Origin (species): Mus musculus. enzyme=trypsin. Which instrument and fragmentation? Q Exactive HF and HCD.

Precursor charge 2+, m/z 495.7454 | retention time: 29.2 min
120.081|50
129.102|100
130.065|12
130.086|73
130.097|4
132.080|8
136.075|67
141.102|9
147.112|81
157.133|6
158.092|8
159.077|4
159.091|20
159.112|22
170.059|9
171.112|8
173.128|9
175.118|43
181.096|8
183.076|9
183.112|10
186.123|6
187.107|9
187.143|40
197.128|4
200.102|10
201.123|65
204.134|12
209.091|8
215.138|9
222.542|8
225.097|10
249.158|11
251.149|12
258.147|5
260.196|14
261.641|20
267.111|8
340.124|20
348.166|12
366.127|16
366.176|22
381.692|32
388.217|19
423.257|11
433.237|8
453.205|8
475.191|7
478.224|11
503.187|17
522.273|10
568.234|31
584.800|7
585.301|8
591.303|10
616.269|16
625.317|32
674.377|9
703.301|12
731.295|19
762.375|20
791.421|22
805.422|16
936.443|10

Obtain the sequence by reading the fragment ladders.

Precursor record: m/z 495.7454 | charge 2+ | neutral mass 989.476 Da.

With water plus a proton (19.018) as the starting point, the y ladder from the C-terminus reads:
y1 147.112: +128.094 = K
y2 260.196: +113.084 = L/I
y3 423.257: +163.061 = Y
y5 625.317: +202.060 = possibly A + M, or D + S
y6 762.375: +137.058 = H
Taking the last y ion from MH+ leaves 228.11 = possibly D + L/I, or E + V, or M + P

b ladder, starting at 1.007 for a proton, read from the N-terminus:
b? 366.176: +365.169 = an unread stretch
b? 453.205: +87.029 = S
b? 568.234: +115.029 = D
b? 731.295: +163.061 = Y
Gap from the last b ion to MH+ - H2O: 241.18 = possibly K + L/I

From these steps alone: [gap 228.11]HSDYLK. Each L may be isoleucine.

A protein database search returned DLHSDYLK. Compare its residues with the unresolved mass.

228.11: DL, 228.111 by calculation
Whole peptide: calculated 989.482 Da, measured 989.476.

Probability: 0.99
Fragment ions:
m/z 147.112: y1
m/z 260.196: y2
m/z 423.257: y3
m/z 625.317: y5
m/z 762.375: y6
m/z 381.692: y6++
m/z 366.176: b3
m/z 453.205: b4
m/z 568.234: b5
m/z 731.295: b6
m/z 129.102: y1-H2O
m/z 130.086: y1-NH3
m/z 348.166: b3-H2O
m/z 201.123: a2
m/z 703.301: a6
m/z 225.097: internal HS
m/z 251.149: internal LH
m/z 340.124: internal HSD
m/z 366.127: internal SDY
m/z 503.187: internal HSDY
m/z 136.075: Imm-Y